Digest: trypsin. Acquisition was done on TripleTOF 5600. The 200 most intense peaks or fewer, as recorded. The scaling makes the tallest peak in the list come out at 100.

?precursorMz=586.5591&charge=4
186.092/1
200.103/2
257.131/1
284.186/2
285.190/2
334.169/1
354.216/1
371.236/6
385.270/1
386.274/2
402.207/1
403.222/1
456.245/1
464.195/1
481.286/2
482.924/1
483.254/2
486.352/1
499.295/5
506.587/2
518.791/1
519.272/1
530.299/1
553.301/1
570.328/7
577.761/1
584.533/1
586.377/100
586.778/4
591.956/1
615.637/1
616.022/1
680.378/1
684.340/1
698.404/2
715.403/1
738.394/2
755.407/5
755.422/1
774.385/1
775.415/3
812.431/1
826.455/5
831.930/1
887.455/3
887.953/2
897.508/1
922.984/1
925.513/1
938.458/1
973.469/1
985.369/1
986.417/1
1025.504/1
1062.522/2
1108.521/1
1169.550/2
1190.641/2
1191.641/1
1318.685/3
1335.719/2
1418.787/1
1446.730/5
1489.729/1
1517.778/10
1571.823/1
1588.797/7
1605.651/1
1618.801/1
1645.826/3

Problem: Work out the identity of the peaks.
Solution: 371.24 [y3 +PVR]; 499.30 [y4 +Q]; 570.33 [y5 +A]; 698.40 [y6 +Q]; 755.42 [y7 +G]; 826.46 [y8 +A]; 897.51 [y9 +A]; 519.27 [y19 4+]; 456.25 [b4]; 684.34 [b6 +EV]; 812.43 [b7 +Q]; 925.51 [b8 +L]; 1190.64 [b10 +HQ]; 1318.69 [b11 +Q]; 1446.73 [b12 +Q]; 482.92 [b12 3+]; 1517.78 [b13 +A]; 506.59 [b13 3+]; 1588.80 [b14 +A]; 530.30 [b14 3+]; 1645.83 [b15 +G]; 887.46 [b16 2+ +Q]; 591.96 [b16 3+]; 922.98 [b17 2+ +A]; 615.64 [b17 3+]; 354.22 [y3-NH3]; 481.29 [y4-H2O]; 553.30 [y5-NH3]; 738.39 [y7-NH3]; 334.17 [b6-NH3 2+]; 1571.82 [b14-NH3]; 200.10 [int. QA]; 887.95 [b16 2+ isotope]; 1191.64 [b10 isotope]

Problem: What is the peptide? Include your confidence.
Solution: LRADEVQLHQQQAAGQAQPVR
Certainty: very high, 99%